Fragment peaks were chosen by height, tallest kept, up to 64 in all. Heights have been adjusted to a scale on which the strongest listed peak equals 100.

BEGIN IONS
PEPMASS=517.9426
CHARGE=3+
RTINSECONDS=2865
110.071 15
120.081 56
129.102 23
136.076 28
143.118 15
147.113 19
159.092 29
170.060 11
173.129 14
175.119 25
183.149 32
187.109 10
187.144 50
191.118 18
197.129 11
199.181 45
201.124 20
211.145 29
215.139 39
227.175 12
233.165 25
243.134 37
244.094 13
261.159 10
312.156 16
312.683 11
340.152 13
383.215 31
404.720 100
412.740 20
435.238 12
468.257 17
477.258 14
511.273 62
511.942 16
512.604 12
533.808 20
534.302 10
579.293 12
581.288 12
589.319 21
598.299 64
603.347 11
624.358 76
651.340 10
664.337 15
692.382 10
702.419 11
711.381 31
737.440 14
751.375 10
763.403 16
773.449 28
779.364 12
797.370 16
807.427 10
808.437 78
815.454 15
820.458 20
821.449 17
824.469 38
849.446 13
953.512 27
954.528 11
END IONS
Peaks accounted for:
m/z 175.119: y1
m/z 383.215: y3
m/z 511.273: y4
m/z 624.358: y5
m/z 312.683: y5(2+)
m/z 737.440: y6
m/z 824.469: y7
m/z 412.740: y7(2+)
m/z 953.512: y8
m/z 477.258: y8(2+)
m/z 533.808: y9(2+)
m/z 244.094: b2
m/z 468.257: y8-18(2+)
m/z 589.319: y10-18(2+)
m/z 340.152: b3-17
m/z 581.288: b5-18
m/z 797.370: b7-18
m/z 511.942: parent-18(3+)
m/z 110.071: immonium H
Best hit: QDLEIESIIQHAR - 99%
Mods: none; Chemical formula: C66H110N20O23; Precursor error: +0.5 ppm; Share of listed intensity explained: 30%; Backbone bonds with an ion: 9 of 12; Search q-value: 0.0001; Neutral mass: 1550.806 Da

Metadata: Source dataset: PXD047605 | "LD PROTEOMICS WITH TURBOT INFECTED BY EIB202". The sample was obtained from Scophthalmus maximus. Sample details: material: liver lipid droplets; time: 48 hours post-injection; treatment: PBS injection (control). The digesting enzyme was trypsin. Fragmentation by HCD; spectra measured on Q Exactive HF.